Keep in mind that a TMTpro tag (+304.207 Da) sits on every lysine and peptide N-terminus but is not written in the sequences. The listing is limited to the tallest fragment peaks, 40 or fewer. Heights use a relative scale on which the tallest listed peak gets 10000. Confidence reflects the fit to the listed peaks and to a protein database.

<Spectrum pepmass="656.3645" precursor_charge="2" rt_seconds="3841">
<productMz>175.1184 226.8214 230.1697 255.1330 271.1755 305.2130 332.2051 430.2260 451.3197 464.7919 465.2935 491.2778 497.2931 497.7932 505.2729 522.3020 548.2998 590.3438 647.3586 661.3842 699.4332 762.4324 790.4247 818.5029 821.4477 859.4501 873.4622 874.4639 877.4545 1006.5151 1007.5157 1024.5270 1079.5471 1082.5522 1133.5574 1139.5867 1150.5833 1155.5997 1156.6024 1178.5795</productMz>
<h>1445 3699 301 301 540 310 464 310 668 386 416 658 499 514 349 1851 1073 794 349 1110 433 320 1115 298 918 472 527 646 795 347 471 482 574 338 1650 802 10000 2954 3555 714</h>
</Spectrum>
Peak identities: y1 at 175.1184, y4 at 522.3020, y7 at 821.4477, b2 at 491.2778, b3 at 590.3438, b4 at 661.3842, b5 at 790.4247, b6 at 877.4545, b7 at 1024.5270, y2-NH3 at 271.1755, y4-NH3 at 505.2729, b6-H2O at 859.4501, b7-H2O at 1006.5151, a5 at 762.4324, p-H2O²⁺ at 647.3586, intact tag at 305.2130
Rank 1: GEVAESFLR
Certainty: 0.99
Modified residues: only the fixed ones | Molecular formula: C52[13C]7H95N13[15N]2O18 | Calculated mass: 1310.7155 Da | Matched intensity: 27% | Cleavages seen: 7 of 8 | Neutral mass: 1310.714 Da | Order not shown by the fragments: G1-E2

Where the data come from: Organism(s): Bdellovibrio bacteriovorus HD100. Conditions of this sample: strain: HD100 and K-12 MG1655; material: cell pellet; genotype: wild type; medium: Ca/HEPES buffer. Proteolytic enzyme: trypsin. Spectra were acquired on Orbitrap Fusion Lumos.